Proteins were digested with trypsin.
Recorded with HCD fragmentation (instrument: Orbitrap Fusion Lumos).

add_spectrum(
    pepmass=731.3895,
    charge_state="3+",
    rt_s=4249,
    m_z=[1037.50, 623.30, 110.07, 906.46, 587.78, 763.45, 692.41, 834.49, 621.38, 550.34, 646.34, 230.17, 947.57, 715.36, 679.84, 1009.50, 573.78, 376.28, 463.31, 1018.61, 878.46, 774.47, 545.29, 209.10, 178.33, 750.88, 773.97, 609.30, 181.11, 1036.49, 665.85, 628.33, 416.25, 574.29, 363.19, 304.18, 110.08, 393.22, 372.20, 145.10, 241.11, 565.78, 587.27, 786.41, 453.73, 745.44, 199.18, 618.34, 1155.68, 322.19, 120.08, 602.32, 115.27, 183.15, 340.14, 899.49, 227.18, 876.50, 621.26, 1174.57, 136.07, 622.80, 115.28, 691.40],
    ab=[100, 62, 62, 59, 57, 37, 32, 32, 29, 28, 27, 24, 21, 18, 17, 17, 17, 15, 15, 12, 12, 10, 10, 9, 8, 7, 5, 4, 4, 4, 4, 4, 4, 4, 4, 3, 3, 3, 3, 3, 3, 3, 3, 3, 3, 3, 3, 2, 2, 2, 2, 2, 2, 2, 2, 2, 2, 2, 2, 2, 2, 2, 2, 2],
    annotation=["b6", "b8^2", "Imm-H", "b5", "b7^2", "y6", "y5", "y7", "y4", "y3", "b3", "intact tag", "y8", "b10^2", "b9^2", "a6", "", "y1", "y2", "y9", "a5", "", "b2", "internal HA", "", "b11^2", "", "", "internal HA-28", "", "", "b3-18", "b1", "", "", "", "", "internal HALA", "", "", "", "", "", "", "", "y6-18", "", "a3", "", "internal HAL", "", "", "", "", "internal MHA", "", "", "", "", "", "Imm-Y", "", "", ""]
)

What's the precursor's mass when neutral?
Mass (neutral) 2191.147 Da, computed as (m/z − 1.00728) × 3.

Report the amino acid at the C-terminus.
Lysine, K.

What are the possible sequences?
* (+229.16)-WETPYMHALAAAASSK(+229.16) (99%)

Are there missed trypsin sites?
No site was missed.